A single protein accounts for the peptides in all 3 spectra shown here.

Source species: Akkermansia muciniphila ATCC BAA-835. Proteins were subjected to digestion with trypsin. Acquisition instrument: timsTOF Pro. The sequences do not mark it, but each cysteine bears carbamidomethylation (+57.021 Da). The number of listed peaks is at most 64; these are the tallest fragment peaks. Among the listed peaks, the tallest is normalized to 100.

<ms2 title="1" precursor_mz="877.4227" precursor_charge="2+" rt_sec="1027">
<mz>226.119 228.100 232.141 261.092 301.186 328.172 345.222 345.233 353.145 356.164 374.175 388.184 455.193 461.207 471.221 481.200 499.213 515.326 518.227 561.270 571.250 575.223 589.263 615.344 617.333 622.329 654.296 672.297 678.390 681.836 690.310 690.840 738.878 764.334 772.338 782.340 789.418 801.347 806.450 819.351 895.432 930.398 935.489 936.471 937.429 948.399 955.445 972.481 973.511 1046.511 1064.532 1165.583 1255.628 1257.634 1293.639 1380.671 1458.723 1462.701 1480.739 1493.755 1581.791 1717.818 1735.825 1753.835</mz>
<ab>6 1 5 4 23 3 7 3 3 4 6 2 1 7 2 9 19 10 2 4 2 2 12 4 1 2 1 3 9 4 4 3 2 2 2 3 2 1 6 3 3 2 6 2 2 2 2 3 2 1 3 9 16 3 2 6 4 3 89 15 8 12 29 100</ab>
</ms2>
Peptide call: EMLSGATEEQYGIIGR (confidence 99%)
Peak labels: p at 1753.835; y14 at 1493.755; b6 at 589.263; y5 at 515.326; y10 at 1165.583; y6 at 678.390; b4 at 461.207; y3 at 345.222; y7 at 806.450; y8 at 935.489; b3 at 374.175; y13 at 1380.671; y2 at 232.141; b2 at 261.092; b7 at 690.310; b3-H2O at 356.164; a6 at 561.270; y13-H2O^2+ at 681.836; y9 at 1064.532; y13^2+ at 690.840; b8 at 819.351; b7-H2O at 672.297; b6-H2O at 571.250; b5 at 518.227; y12 at 1293.639; b9 at 948.399; y7-NH3 at 789.418; y9-H2O at 1046.511; b8-H2O at 801.347
Likely co-fragmented peptide: DGTPQPWLEDGGSIPGK (2+, m/z 877.43): y3 at 301.186; b5 at 499.213; y7 at 615.344; b7 at 782.340; b8 at 895.432; y12 at 1255.628; y14 at 1480.739; y15 at 1581.791

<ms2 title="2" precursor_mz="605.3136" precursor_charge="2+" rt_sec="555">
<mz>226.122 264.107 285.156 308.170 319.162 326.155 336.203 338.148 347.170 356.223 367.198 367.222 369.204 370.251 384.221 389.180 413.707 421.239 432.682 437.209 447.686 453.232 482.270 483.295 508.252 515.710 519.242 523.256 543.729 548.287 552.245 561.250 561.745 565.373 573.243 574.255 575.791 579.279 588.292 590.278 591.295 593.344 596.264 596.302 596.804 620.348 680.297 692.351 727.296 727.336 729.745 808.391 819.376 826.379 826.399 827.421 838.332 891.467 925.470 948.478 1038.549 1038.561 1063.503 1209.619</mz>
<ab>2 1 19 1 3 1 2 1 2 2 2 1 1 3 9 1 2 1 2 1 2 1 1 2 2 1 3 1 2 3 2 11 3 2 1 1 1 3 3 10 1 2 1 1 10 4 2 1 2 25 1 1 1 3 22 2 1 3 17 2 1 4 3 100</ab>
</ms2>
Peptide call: NGLVVHAEAGDK (confidence 99%)
Peak labels: p at 1209.619; y7 at 727.336; y8 at 826.399; b3 at 285.156; y9 at 925.470; y6 at 590.278; p-NH3^2+ at 596.804; b4 at 384.221; y10 at 1038.561; b6 at 620.348; y5 at 519.242; b11 at 1063.503; y11^2+ at 548.287; y3 at 319.162; b9 at 891.467; y8^2+ at 413.707; b5 at 483.295; b4-NH3 at 367.198; int VVH at 336.203; b10 at 948.478; p-H2O^2+ at 596.302; int VHA at 308.170; y6-NH3 at 573.243; int HAE at 338.148; y8-H2O at 808.391; b11-H2O^2+ at 523.256

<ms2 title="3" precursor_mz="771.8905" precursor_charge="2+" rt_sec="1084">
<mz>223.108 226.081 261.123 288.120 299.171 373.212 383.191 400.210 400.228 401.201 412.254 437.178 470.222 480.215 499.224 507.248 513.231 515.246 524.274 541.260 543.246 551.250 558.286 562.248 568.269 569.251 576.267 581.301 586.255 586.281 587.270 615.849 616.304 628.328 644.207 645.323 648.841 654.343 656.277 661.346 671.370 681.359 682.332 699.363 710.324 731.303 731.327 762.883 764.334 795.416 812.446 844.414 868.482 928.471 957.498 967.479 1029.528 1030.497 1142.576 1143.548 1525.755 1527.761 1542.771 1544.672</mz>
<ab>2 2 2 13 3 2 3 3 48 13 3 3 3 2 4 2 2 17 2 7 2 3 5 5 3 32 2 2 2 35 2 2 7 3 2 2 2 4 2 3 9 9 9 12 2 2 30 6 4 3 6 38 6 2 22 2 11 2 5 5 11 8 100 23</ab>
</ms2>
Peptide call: TGELNAILDTDPGAR (confidence 99%)
Peak labels: p at 1542.771; y4 at 400.228; y8 at 844.414; b6 at 586.281; b6-NH3 at 569.251; y7 at 731.327; y9 at 957.498; b5 at 515.246; b4 at 401.201; b3 at 288.120; b7 at 699.363; a7 at 671.370; b7-NH3 at 682.332; b7-H2O at 681.359; y6 at 616.304; p-H2O^2+ at 762.883; b8 at 812.446; a6 at 558.286; y11 at 1142.576; b11 at 1143.548; b4-H2O at 383.191; b8-NH3 at 795.416; int LNAI at 412.254; int LNA at 299.171; b6-H2O at 568.269; y12^2+ at 628.328

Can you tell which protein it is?
Aminopeptidase (Amuc_1280, B2URM0).

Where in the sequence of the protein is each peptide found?
EMLSGATEEQYGIIGR (64-79), NGLVVHAEAGDK (251-262), TGELNAILDTDPGAR (263-277).

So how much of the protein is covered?
The sequence coverage is 43 of 369 residues, equal to 12%.